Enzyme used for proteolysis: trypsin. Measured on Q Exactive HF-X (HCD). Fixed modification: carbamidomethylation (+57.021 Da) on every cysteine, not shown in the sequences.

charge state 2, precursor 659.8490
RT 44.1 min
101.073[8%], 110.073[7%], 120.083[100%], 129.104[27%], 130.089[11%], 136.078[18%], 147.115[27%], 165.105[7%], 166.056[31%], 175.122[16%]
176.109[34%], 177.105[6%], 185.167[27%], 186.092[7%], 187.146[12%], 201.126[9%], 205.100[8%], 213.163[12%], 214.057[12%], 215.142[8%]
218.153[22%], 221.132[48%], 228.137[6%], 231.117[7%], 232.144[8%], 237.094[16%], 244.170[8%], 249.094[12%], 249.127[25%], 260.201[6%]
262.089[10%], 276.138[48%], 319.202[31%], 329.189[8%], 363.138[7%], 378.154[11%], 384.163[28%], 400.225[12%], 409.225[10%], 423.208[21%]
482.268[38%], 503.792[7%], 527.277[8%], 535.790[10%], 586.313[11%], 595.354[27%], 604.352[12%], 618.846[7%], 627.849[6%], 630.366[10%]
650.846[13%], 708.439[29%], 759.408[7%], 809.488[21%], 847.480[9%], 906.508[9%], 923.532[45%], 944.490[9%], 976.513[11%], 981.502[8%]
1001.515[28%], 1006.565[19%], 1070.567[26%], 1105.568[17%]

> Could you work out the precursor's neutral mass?
Multiplying (m/z − 1.00728) by 2 gives a neutral mass of 1317.683 Da.

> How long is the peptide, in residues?
Peptide length = 11 residues.

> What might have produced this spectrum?
1) FTM[Oxidation]NTLLYTAK (near certain, 99%)

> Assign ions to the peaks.
F immonium (120.083) | a2 (221.132) | y8 (923.532) | y4 (482.268) | y3 (319.202) | y6 (708.439) | y1 (147.115) | y1-H2O (129.104) | y5 (595.354) | y9 (1070.567) | b2 (249.127) | y2 (218.153) | y7 (809.488) | y9-CH4SO (1006.565) | Y immonium (136.078) | p-H2O(2+) (650.846) | internal TL-CO (187.146) | internal TM[Oxidation] (249.094) | y1-NH3 (130.089) | b3-H2O (378.154) | y10(2+) (586.313) | y9(2+) (535.790) | internal M[Oxidation]N (262.089) | y2-NH3 (201.126) | y8-NH3 (906.508) | internal NTL (329.189) | internal TL (215.142) | y9-NH3(2+) (527.277) | internal TM[Oxidation]N (363.138) | b2-H2O (231.117) | y9-CH4SO(2+) (503.792) | p-CH4SO(2+) (627.849)

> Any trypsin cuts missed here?
There are none.